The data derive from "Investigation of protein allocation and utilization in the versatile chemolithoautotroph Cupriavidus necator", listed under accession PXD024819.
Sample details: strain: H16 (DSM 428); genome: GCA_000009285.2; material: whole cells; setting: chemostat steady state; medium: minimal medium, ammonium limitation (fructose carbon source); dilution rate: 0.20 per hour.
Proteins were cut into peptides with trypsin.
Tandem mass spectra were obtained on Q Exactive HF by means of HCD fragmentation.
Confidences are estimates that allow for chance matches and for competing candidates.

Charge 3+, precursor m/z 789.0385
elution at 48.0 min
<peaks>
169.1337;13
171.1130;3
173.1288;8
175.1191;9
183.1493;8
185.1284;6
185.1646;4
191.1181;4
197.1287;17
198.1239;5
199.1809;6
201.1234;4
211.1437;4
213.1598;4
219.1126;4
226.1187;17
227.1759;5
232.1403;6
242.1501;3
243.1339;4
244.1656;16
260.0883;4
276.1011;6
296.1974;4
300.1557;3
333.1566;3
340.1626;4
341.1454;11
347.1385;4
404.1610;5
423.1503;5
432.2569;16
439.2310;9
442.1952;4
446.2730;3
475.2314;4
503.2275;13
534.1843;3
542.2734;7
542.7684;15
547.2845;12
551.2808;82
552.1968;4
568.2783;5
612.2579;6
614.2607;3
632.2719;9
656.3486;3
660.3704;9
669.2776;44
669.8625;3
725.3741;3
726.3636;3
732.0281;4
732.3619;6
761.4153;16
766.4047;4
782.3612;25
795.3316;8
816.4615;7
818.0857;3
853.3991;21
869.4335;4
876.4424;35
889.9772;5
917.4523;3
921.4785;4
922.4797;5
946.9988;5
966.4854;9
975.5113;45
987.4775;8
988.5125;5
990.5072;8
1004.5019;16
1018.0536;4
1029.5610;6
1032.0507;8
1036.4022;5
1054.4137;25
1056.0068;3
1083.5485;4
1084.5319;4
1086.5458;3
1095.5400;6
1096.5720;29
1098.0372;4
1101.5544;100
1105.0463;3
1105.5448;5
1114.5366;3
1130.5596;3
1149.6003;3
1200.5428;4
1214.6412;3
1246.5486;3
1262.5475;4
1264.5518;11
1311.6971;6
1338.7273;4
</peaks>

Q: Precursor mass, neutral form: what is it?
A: With 1.00728 as the proton mass, (m/z − 1.00728) × 3 = 2364.094 Da.

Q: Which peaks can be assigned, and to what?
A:
175.1191  y1 +R
232.1403  y2 +G
432.2569  y4 +SI
547.2845  y5 +D
660.3704  y6 +L
761.4153  y7 +T
876.4424  y8 +D
1004.5019  y9 +Q
1101.5544  y10 +P
551.2808  y10^2
1214.6412  y11 +L
1311.6971  y12 +P
656.3486  y12^2
276.1011  b3 +AGM[+15.9949]
347.1385  b4 +A
404.1610  b5 +G
503.2275  b6 +V
632.2719  b7 +E
795.3316  b8 +Y
1054.4137  b11 +SGD
1264.5518  b13 +PL
987.4775  y9-17
1083.5485  y10-18
1084.5319  y10-17
542.2734  y10-18^2
542.7684  y10-17^2
340.1626  b5-64
439.2310  b6-64
614.2607  b7-18
1036.4022  b11-18
1246.5486  b13-18
475.2314  a6
171.1130  internal IG
173.1288  internal SI-28
183.1493  internal PL-28
198.1239  internal PQ-28
201.1234  internal SI
211.1437  internal PL
226.1187  internal PQ
260.0883  internal SGD
341.1454  internal PQD
423.1503  internal YSGD
442.1952  internal PQDT

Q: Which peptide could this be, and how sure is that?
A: AGM[+15.9949]AGVEYSGDPLPQDTLDSIGR (99%)

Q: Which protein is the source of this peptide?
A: Isocitrate dehydrogenase [NAD] (icd3, Q0K2G7), residues 45 to 67.

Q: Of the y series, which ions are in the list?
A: y1, y2, y4, y5, y6, y7, y8, y9, y10, y11 and y12.